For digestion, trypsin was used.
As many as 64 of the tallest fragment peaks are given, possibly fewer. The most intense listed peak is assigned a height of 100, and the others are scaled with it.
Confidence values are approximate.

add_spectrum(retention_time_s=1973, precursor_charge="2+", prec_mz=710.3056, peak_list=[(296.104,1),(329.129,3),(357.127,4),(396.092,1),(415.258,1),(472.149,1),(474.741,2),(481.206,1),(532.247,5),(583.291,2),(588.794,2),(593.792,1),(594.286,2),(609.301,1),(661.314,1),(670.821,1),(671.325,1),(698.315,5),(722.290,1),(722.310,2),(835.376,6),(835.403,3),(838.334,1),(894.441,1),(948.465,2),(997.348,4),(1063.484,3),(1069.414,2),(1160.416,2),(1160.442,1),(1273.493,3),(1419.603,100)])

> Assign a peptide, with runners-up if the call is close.
1. Y(ph)LDLHDC(cam)YLK (99%)

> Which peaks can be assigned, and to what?
a2 329.129; b2 357.127; b3 472.149; y7 2+ 474.741; DLHD internal 481.206; y8 2+ 532.247; y4 583.291; y9 2+ 588.794; p-H3PO4 2+ 661.314; y5 698.315; b5 722.290; y6 835.376; y7 948.465; b7 997.348; y8 1063.484; b8 1160.416; b9 1273.493; p 1419.603

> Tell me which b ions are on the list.
b2, b3, b5, b7, b8 and b9.

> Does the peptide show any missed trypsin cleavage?
No site was missed.

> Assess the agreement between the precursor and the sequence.
m/z calculated: 710.3044. Resulting error: +1.8 ppm.

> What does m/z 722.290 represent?
For m/z 722.290, the assignment is b5: the first 5 residues (YLDLH), charge 1+.